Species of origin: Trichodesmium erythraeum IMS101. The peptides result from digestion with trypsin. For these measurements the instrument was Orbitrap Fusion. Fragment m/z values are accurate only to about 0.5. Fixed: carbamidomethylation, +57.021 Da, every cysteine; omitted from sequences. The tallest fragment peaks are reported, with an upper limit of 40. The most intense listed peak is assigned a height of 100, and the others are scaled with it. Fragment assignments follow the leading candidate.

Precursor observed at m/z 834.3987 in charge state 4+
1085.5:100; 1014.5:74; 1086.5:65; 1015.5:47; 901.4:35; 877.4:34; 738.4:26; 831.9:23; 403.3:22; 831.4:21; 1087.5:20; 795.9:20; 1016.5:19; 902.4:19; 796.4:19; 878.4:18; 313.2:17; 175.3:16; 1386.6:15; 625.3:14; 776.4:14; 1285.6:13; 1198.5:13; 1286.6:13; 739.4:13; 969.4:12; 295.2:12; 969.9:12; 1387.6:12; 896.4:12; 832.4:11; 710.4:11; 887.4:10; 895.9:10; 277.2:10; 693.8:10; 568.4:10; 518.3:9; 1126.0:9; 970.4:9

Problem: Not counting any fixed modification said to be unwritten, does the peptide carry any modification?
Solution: No.

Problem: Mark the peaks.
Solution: y9 1085.5 | y8 or b9 1014.5 | y9+i 1086.5 | b8 or b17(2+) 901.4 | y7 877.4 | b7 738.4 | y15(2+) 831.9 | y3 403.3 | y14(2+) 795.9 | y7+i 878.4 | b6(2+) 313.2 | y1 175.3 | y12 1386.6 | b6 625.3 | y6 776.4 | y11 1285.6 | y10 1198.5 | y11+i 1286.6 | b7+i 739.4 | y17(2+) 969.4 | y12+i 1387.6 | y16(2+) 896.4 | a7 710.4 | y16-NH3(2+) or y16-H2O(2+) 887.4 | y12(2+) 693.8 | b5 568.4 | y4 518.3 | y20(2+) or b21(2+) 1126.0

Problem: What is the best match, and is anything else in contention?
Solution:
1. GMLEHGIYLAPSQFEAGFTSLAHTEEDIDR 0.99

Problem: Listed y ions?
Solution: y1, y3, y4, y6, y7, y9, y10, y11, y12, y14, y15, y16 and y17.

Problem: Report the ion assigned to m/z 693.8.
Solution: The peak at m/z 693.8 is the ion y12(2+), which here means the last 12 residues (TSLAHTEEDIDR), charge 2+.

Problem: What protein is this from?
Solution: Glutamate-1-semialdehyde 2,1-aminomutase (hemL, Q110Z9), residues 391 to 420.